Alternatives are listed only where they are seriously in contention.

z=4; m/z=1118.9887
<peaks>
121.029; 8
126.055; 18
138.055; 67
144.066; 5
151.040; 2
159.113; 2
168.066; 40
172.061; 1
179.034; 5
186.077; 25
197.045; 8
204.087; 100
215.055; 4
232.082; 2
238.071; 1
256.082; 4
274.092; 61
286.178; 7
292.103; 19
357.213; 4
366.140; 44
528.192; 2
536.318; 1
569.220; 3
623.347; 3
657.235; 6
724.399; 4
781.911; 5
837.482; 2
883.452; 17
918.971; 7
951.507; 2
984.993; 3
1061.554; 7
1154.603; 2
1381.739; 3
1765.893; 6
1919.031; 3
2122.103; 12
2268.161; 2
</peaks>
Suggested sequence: SVVAPATDGGLN(HexNAc5Hex5Fuc1NeuAc2)LTSTFLR 0.90
Formula: C182H298N30O98
Explained intensity: 82%
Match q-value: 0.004
Protein: Prostaglandin-H2 D-isomerase (PTGDS, P41222)
Location: 67-85
Species: Homo sapiens
Measured neutral mass: 4471.926 Da
Order not fixed by the main ion series: S1-V3, P5-N12, T16-R19
Annotated peaks:
138.055: HexNAc fragment oxonium
144.066: HexNAc fragment oxonium
159.113: a2
168.066: HexNAc-2H2O oxonium
186.077: HexNAc-H2O oxonium
204.087: HexNAc oxonium
274.092: NeuAc-H2O oxonium
286.178: b3
292.103: NeuAc oxonium
357.213: b4
366.140: HexHexNAc oxonium
528.192: Hex2HexNAc oxonium
536.318: y4
623.347: y5
657.235: HexHexNAcNeuAc oxonium
724.399: y6
781.911: y15^2
837.482: y7
1061.554: Y1^2
1919.031: Y0
2122.103: Y1
2268.161: Y1+Fuc

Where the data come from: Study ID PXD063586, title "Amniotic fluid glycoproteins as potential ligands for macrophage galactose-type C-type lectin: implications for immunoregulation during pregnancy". Species of origin: Homo sapiens. The study tests whether human amniotic fluid glycoproteins bind the macrophage galactose-type C-type lectin (MGL, CLEC10A), a possible immunoregulatory route during pregnancy. Amniotic fluid proteins were isolated by MGL pull-down and by the GalNAc-binding lectins WFL and VVL, and identified by LC-MS/MS. MGL-isolated proteins were also separated by gel into fractions. Protein digestion was performed with trypsin. Spectrometer: Orbitrap Exploris 480.